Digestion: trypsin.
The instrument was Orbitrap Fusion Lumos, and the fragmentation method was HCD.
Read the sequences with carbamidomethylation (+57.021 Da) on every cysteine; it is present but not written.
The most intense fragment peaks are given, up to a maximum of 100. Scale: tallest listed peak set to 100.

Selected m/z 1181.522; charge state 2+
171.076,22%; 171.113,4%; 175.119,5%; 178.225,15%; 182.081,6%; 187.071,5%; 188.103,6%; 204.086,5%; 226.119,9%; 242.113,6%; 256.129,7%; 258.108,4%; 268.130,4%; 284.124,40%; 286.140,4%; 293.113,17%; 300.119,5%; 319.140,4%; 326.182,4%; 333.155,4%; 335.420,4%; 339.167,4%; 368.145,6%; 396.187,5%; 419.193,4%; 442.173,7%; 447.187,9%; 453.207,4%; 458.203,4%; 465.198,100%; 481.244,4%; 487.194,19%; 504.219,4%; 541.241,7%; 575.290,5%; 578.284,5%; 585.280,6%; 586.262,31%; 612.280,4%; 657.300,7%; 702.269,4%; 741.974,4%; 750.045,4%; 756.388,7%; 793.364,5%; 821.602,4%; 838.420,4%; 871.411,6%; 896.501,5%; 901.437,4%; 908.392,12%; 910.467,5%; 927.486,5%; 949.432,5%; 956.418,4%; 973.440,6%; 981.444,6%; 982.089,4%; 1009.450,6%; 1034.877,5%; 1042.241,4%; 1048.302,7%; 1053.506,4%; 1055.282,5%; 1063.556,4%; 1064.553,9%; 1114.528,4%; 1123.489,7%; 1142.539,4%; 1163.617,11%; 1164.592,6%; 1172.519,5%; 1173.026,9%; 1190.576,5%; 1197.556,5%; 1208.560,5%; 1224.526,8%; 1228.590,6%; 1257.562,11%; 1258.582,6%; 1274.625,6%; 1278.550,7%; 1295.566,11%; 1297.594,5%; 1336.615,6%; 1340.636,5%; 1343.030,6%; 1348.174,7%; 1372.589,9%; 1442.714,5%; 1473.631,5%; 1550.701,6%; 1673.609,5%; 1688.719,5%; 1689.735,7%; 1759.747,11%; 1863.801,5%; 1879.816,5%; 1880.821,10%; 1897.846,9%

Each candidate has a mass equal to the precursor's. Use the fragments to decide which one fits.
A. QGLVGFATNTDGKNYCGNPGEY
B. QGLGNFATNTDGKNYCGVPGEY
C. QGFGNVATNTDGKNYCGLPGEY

Answer: C

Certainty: 0.99
Ion assignments: {"171.113": "internal VA", "182.081": "y1", "187.071": "internal GE", "284.124": "internal PGE", "293.113": "y2-18", "319.140": "internal FGN", "333.155": "b3", "368.145": "y3", "447.187": "y4-18", "465.198": "y4", "487.194": "b5-17", "504.219": "b5", "578.284": "y5", "585.280": "b6-18", "586.262": "b6-17", "657.300": "b7-17", "871.411": "b9-18", "949.432": "b18(2+)", "973.440": "b10-17", "1172.519": "prec-18(2+)", "1173.026": "prec-18(2+) iso1", "1257.562": "y11", "1372.589": "y12", "1473.631": "y13", "1550.701": "b15-17", "1688.719": "y15", "1689.735": "y15 iso1", "1759.747": "y16", "1880.821": "b18-17", "1897.846": "b18"}